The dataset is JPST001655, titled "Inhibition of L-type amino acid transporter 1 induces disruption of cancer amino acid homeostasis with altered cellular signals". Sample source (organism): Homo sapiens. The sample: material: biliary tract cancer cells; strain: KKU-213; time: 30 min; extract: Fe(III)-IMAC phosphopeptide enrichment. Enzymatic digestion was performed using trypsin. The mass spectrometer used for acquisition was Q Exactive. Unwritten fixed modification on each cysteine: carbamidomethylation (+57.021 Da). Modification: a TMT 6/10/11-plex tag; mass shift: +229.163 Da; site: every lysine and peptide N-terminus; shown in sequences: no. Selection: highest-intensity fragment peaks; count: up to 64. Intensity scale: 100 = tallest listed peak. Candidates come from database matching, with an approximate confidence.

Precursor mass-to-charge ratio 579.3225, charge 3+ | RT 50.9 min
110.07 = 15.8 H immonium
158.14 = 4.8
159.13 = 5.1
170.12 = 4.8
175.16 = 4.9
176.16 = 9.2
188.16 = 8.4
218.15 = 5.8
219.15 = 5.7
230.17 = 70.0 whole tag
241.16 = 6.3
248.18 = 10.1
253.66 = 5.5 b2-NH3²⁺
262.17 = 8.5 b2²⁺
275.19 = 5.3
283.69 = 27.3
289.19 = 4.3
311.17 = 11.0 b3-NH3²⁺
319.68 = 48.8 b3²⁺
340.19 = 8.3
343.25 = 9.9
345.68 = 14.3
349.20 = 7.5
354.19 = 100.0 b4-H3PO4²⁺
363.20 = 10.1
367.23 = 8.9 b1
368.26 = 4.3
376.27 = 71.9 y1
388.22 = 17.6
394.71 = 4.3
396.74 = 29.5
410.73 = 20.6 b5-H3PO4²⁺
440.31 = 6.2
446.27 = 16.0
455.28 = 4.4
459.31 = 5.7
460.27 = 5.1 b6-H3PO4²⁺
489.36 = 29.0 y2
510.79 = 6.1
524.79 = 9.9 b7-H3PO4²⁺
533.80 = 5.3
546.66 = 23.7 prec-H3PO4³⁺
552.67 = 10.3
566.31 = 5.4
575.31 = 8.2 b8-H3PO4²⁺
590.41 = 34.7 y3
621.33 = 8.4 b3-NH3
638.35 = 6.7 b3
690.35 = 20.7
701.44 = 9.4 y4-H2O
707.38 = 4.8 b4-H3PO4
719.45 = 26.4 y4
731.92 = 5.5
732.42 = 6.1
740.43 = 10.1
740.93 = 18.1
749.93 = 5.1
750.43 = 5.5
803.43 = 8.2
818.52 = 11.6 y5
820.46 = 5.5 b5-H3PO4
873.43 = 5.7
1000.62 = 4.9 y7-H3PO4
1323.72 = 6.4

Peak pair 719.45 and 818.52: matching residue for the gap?
Delta = 99.07; match: valine (V) (residue mass 99.07).

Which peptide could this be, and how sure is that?
HRDS[Phospho]IVETLK
Assignment confidence: confident

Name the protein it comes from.
ATP-dependent RNA helicase DHX29 (DHX29, Q7Z478), residues 577 to 586.